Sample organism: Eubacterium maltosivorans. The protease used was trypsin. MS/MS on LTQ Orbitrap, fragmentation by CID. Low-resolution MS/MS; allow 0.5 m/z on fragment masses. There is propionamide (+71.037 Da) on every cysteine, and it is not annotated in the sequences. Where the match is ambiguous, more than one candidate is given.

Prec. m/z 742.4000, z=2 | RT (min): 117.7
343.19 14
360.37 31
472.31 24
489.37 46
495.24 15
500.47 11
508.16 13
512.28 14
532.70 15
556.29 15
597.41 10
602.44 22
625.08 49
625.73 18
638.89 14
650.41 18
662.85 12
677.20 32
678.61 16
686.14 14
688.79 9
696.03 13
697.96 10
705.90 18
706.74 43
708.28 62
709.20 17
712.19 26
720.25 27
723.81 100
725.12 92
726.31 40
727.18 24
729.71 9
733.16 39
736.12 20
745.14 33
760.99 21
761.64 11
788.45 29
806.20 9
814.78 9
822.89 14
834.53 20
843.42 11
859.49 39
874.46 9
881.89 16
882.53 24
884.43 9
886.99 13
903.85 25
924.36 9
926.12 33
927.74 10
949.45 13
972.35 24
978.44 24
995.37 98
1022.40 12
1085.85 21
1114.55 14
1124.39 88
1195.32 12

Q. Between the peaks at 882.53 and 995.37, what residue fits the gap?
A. The peaks are 112.84 apart, matching leucine or isoleucine (L/I) with residue mass 113.08.

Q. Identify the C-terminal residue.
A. R, that is, arginine.

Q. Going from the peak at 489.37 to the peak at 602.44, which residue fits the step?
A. The spacing of 113.07 matches leucine or isoleucine (L/I), whose residue mass is 113.08.

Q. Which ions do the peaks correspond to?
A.
m/z 360.37: y3 +ANR
m/z 489.37: y4 +E
m/z 602.44: y5 +L
m/z 788.45: y7 +DA
m/z 859.49: y8 +A
m/z 1114.55: y11 +AAI
m/z 512.28: b6
m/z 882.53: b10
m/z 995.37: b11 +L
m/z 343.19: y3-NH3
m/z 472.31: y4-NH3
m/z 495.24: b6-NH3
m/z 733.16: prec-H2O++

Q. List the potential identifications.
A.
1. NAALAAIADALEANR, probability 0.99

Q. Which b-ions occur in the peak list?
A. b6, b10 and b11.

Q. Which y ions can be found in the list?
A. y3, y4, y5, y7, y8 and y11.

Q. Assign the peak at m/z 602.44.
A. At m/z 602.44: y5, corresponding to the last 5 residues (LEANR), charge 1+.